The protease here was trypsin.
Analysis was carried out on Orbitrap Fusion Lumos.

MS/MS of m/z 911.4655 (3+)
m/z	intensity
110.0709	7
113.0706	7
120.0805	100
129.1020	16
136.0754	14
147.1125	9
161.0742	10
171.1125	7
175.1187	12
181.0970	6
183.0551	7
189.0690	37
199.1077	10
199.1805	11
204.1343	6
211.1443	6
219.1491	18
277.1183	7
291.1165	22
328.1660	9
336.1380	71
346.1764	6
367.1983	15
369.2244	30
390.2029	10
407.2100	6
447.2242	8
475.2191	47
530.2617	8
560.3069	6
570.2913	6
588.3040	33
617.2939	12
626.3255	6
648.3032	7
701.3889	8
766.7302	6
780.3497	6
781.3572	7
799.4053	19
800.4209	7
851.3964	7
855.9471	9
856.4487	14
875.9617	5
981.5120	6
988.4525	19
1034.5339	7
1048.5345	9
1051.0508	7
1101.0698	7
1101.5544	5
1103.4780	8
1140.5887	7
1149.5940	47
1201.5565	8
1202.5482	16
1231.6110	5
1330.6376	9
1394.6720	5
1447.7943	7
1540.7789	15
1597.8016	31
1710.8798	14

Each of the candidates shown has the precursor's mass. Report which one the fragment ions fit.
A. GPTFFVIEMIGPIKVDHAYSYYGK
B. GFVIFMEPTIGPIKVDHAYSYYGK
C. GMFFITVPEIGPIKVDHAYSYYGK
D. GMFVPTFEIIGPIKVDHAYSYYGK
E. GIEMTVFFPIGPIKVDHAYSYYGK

The answer is D.

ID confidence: very strong
Interpreted peaks: 120.08 (immonium F); 336.14 (b3); 1149.59 (y20^2+); 475.22 (int PTFE); 189.07 (b2); 588.30 (int PTFEI); 1597.80 (y14); 988.45 (y8); 799.41 (y14^2+); 129.10 (y1-H2O); 1202.55 (y10); 367.20 (y3); 1540.78 (y13); 1710.88 (y15); 136.08 (immonium Y); 856.45 (y15^2+ 13C); 617.29 (y5); 161.07 (a2); 390.20 (int FEI); 199.11 (int PT); 328.17 (int PTF-H2O); 855.95 (y15^2+); 147.11 (y1); 1330.64 (y11); 530.26 (y4); 701.39 (int PTFEII); 1103.48 (y9); 277.12 (int FE); 171.11 (int IG); 1101.07 (y19^2+); 851.40 (y7); 1140.59 (y20-H2O^2+); 110.07 (immonium H); 211.14 (int PI); 181.10 (int PT-H2O); 204.13 (y2); 780.35 (y6); 346.18 (int PTF)